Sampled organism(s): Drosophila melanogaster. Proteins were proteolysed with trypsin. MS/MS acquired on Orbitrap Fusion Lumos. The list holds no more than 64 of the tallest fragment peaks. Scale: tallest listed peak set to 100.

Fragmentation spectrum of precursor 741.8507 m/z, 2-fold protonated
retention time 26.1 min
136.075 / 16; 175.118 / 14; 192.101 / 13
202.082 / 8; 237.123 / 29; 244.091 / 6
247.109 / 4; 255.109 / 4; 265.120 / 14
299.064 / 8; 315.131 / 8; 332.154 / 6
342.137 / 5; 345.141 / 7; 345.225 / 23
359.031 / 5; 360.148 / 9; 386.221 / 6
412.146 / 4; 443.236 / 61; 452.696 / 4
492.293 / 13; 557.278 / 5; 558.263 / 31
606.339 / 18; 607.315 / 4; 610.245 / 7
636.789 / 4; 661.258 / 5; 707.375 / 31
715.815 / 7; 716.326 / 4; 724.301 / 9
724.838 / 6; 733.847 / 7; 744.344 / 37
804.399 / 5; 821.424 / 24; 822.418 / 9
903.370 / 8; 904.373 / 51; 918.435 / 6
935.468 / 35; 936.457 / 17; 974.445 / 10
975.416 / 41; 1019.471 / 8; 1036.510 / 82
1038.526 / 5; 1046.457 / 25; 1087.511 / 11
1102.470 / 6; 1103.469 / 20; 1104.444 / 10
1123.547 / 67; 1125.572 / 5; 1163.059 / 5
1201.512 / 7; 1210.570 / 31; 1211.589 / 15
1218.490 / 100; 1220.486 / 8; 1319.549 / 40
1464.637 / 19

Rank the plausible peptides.
GTNSSTNNTNFGIR
Estimated confidence: confident, 99%

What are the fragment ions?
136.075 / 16 [unknown]; 175.118 / 14 [y1]; 192.101 / 13 [unknown]
202.082 / 8 [unknown]; 237.123 / 29 [unknown]; 244.091 / 6 [unknown]
247.109 / 4 [unknown]; 255.109 / 4 [b3-H2O]; 265.120 / 14 [unknown]
299.064 / 8 [unknown]; 315.131 / 8 [unknown]; 332.154 / 6 [a4]
342.137 / 5 [b4-H2O]; 345.141 / 7 [unknown]; 345.225 / 23 [y3]
359.031 / 5 [unknown]; 360.148 / 9 [b4]; 386.221 / 6 [unknown]
412.146 / 4 [unknown]; 443.236 / 61 [unknown]; 452.696 / 4 [unknown]
492.293 / 13 [y4]; 557.278 / 5 [unknown]; 558.263 / 31 [unknown]
606.339 / 18 [y5]; 607.315 / 4 [unknown]; 610.245 / 7 [unknown]
636.789 / 4 [unknown]; 661.258 / 5 [unknown]; 707.375 / 31 [y6]
715.815 / 7 [unknown]; 716.326 / 4 [unknown]; 724.301 / 9 [unknown]
724.838 / 6 [unknown]; 733.847 / 7 [unknown]; 744.344 / 37 [unknown]
804.399 / 5 [y7-NH3]; 821.424 / 24 [y7]; 822.418 / 9 [unknown]
903.370 / 8 [unknown]; 904.373 / 51 [unknown]; 918.435 / 6 [y8-NH3]
935.468 / 35 [y8]; 936.457 / 17 [unknown]; 974.445 / 10 [unknown]
975.416 / 41 [unknown]; 1019.471 / 8 [y9-NH3]; 1036.510 / 82 [y9]
1038.526 / 5 [unknown]; 1046.457 / 25 [unknown]; 1087.511 / 11 [unknown]
1102.470 / 6 [unknown]; 1103.469 / 20 [unknown]; 1104.444 / 10 [unknown]
1123.547 / 67 [y10]; 1125.572 / 5 [unknown]; 1163.059 / 5 [unknown]
1201.512 / 7 [unknown]; 1210.570 / 31 [y11]; 1211.589 / 15 [unknown]
1218.490 / 100 [unknown]; 1220.486 / 8 [unknown]; 1319.549 / 40 [unknown]
1464.637 / 19 [unknown]